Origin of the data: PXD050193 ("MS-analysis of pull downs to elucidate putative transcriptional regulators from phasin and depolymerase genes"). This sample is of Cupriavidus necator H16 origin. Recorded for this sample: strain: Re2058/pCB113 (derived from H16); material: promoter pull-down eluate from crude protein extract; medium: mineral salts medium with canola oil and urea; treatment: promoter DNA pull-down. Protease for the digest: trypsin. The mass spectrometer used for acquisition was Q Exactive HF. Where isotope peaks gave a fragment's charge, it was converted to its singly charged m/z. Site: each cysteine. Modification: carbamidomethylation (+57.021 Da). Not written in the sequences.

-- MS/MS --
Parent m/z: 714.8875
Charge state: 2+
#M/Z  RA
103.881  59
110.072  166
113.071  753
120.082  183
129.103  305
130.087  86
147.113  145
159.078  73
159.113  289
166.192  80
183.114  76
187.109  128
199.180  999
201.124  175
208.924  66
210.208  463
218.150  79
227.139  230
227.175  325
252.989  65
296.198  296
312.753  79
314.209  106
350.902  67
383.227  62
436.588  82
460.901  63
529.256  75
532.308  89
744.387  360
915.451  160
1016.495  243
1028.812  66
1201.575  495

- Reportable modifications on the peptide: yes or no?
  Nope.

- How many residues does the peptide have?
  Number of residues: 14.

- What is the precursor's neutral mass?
  Mass (neutral) 1427.760 Da, computed as (m/z − 1.00728) × 2.

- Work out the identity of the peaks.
  129.103 -> y1-H2O+ | 130.087 -> y1-NH3+ | 147.113 -> y1+ | 159.113 -> int. SV-CO | 187.109 -> int. SV | 199.180 -> a2+ | 201.124 -> y2-NH3+ | 218.150 -> y2+ | 227.175 -> b2+ | 296.198 -> b3-H2O+ | 314.209 -> b3+ | 532.308 -> y5+ | 744.387 -> y7+ | 915.451 -> y9+ | 1016.495 -> y10+

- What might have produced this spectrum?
  LISVTGNPDSNLAK
Conf.: secure, 99%

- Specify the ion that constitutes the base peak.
  Identity of m/z 199.180: a2+ - the first 2 residues (LI), charge 1+, minus CO.

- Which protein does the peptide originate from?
  Predicted sugar phosphate isomerase involved in capsule formation (gutQ, Q0KEN0), residues 130 to 143; the same sequence is also encoded elsewhere (other genes: 1).

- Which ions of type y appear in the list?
  y1, y2, y5, y7, y9 and y10.